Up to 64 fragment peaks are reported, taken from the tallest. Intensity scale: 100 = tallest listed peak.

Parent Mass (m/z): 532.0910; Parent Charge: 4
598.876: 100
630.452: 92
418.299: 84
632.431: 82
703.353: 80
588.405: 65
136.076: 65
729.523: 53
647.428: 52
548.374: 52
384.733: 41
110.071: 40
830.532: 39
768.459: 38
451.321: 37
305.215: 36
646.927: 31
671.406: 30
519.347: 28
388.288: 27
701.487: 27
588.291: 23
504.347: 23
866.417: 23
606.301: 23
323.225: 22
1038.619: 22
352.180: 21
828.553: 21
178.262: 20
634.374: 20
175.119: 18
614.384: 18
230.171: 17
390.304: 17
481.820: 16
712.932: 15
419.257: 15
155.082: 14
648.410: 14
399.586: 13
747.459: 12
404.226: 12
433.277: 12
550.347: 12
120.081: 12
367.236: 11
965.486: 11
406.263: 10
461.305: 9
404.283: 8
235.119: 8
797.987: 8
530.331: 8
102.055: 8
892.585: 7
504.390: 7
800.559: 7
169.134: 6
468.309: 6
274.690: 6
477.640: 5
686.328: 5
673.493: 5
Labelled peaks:
* 102.06 = Imm-E
* 110.07 = Imm-H
* 175.12 = y_1
* 305.22 = intact tag
* 367.24 = y_6+++
* 390.30 = a_1
* 399.59 = y_7+++
* 418.30 = b_1
* 481.82 = y_5++
* 530.33 = y_4
* 550.35 = y_6++
* 588.41 = b_3
* 598.88 = y_7++
* 648.41 = y_8++
* 673.49 = a_4
* 701.49 = b_4
* 712.93 = y_9++
* 797.99 = y_11++
* 830.53 = b_5
Candidate: [TMTpro]-LIGIEVPHK[TMTpro]LLER (99%)
Mods: a TMTpro tag on the N-terminus and a TMTpro tag on K9
Chemical formula: C86[13C]14H171N21[15N]4O24
Monoisotopic mass: 2124.3280 Da
Explained intensity: 32%
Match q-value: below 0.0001
Measured neutral mass: 2124.335 Da

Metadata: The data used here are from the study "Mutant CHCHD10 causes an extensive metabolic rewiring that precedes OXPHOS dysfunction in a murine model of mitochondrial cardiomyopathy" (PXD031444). This sample is of Mus musculus origin. Recorded for this sample: material: heart. Proteins were digested with trypsin. The spectra come from Orbitrap Fusion Lumos, and fragmentation was by HCD.